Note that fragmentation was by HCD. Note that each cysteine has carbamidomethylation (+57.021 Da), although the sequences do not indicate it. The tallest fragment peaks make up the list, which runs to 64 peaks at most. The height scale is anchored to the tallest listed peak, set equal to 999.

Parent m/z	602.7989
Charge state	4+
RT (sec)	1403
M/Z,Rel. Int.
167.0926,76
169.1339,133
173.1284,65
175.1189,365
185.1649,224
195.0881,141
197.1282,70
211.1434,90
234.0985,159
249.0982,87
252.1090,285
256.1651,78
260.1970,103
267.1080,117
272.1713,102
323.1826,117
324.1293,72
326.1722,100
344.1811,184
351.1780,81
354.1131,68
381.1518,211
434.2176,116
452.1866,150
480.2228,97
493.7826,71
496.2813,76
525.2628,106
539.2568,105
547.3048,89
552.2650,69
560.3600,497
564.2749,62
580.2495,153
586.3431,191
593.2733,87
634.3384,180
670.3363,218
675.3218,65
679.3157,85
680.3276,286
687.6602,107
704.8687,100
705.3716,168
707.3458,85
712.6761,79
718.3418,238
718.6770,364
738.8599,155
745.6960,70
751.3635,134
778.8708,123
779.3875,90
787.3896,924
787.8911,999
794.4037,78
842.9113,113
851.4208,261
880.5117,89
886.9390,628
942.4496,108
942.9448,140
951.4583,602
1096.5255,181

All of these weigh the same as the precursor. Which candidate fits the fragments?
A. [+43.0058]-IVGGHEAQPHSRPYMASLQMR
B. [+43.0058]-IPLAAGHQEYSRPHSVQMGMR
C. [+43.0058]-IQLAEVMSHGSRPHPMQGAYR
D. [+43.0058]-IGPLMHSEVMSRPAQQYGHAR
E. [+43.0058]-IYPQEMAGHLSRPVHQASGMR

Best fit: A
A count of matched b and y ions gives 18 for A, 2 for B, 3 for C, 3 for D and 2 for E.

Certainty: 99%
Marked peaks: int(GH-CO) (167.0926), y1+ (175.1189), int(GH) (195.0881), int(HE-H2O) (249.0982), int(GGH) (252.1090), b2+ (256.1651), int(HE) (267.1080), int(GHE) (324.1293), y6-H2O++ (344.1811), int(VGGH) (351.1780), int(GGHE) (381.1518), y3+ (434.2176), y13+++ (525.2628), y4+ (547.3048), y5+ (634.3384), y11++ (670.3363), y17+++ (680.3276), y6+ (705.3716), b7+ (707.3458), y19+++ (718.3418), y19+++ isotope (718.6770), y12++ (738.8599), y20+++ (751.3635), y13-NH3++ (778.8708), y13++ (787.3896), y13++ isotope (787.8911), y14-NH3++ (842.9113), y14++ (851.4208), y15++ (886.9390), y16-H2O++ (942.4496), y16-NH3++ (942.9448), y16++ (951.4583), y9+ (1096.5255)